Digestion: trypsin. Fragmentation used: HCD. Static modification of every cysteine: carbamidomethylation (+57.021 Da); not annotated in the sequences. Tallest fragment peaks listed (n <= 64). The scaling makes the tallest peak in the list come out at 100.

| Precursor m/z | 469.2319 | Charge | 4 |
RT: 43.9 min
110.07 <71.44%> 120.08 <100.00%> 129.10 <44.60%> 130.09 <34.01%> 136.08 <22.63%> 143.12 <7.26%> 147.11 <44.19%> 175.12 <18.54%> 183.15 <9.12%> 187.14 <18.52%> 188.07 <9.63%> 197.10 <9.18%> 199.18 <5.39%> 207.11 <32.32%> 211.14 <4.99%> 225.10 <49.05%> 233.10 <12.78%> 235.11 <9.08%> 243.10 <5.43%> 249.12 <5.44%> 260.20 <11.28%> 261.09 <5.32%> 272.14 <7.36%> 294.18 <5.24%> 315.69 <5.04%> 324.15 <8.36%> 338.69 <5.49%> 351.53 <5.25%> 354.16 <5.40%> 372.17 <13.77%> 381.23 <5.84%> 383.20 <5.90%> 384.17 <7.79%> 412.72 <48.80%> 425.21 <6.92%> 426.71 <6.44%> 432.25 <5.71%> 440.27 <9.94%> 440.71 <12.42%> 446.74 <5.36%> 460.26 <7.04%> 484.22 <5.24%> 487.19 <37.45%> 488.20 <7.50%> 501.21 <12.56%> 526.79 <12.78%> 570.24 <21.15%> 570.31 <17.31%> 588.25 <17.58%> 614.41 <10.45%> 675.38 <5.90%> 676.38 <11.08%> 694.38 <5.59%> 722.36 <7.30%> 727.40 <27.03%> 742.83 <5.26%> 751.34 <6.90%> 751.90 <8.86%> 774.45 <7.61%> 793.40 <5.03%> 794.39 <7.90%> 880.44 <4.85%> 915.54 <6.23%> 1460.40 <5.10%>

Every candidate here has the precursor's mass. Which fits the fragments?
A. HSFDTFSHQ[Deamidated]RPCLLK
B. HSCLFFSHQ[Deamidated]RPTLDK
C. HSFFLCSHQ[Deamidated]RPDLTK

Answer: A

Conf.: firm
Marked peaks: 147.11 is y1 | 260.20 is y2 | 187.14 is y3^2 | 315.69 is y5^2 | 526.79 is y8^2 | 351.53 is y8^3 | 225.10 is b2 | 372.17 is b3 | 487.19 is b4 | 501.21 is b12^3 | 129.10 is y1-H2O | 130.09 is y1-NH3 | 354.16 is b3-H2O | 197.10 is a2 | 207.11 is internal SF-CO | 235.11 is internal SF | 249.12 is internal TF | 110.07 is imm H | 120.08 is imm F